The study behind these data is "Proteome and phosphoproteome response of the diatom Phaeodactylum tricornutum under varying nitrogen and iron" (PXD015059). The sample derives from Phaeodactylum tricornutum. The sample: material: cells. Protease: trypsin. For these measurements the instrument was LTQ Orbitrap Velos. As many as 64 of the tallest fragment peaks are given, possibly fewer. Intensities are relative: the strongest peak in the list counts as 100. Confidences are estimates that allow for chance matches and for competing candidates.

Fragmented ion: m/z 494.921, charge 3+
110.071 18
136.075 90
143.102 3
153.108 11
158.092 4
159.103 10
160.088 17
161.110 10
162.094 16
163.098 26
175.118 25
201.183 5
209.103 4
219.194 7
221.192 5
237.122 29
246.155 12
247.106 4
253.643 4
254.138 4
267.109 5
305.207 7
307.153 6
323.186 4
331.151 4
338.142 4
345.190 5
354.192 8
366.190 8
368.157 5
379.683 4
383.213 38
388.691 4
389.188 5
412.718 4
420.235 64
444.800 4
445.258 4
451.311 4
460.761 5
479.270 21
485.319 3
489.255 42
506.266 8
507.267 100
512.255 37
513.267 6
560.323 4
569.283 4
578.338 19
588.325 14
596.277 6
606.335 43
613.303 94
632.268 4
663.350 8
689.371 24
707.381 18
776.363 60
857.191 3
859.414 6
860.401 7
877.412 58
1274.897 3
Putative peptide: (+304.21)-DSVTYTEHAR, 99%
Modifications: an iTRAQ 8-plex tag on the N-terminus; Monoisotopic mass: 1481.7417 Da; Matched intensity: 76%; Bonds covered: 9 of 9; From protein: Histone H4 (PTTT1_LOCUS54000, A0A8J9T7T8); Protein positions: 25-34; Organism: Phaeodactylum tricornutum; Measured neutral mass: 1481.741 Da; Residues whose order the peaks leave open: none
Ions assigned:
m/z 110.071: imm(H)
m/z 136.075: imm(Y)
m/z 158.092: y1-17
m/z 175.118: y1
m/z 209.103: HA internal
m/z 246.155: y2
m/z 267.109: EH internal
m/z 307.153: y5^2
m/z 338.142: EHA internal
m/z 366.190: y3-17
m/z 368.157: TEH internal
m/z 379.683: y6-18^2
m/z 383.213: y3
m/z 388.691: y6^2
m/z 420.235: b1
m/z 479.270: a2
m/z 489.255: b2-18
m/z 507.267: b2
m/z 512.255: y4
m/z 578.338: a3
m/z 588.325: b3-18
m/z 596.277: y5-17
m/z 606.335: b3
m/z 613.303: y5
m/z 689.371: b4-18
m/z 707.381: b4
m/z 776.363: y6
m/z 877.412: y7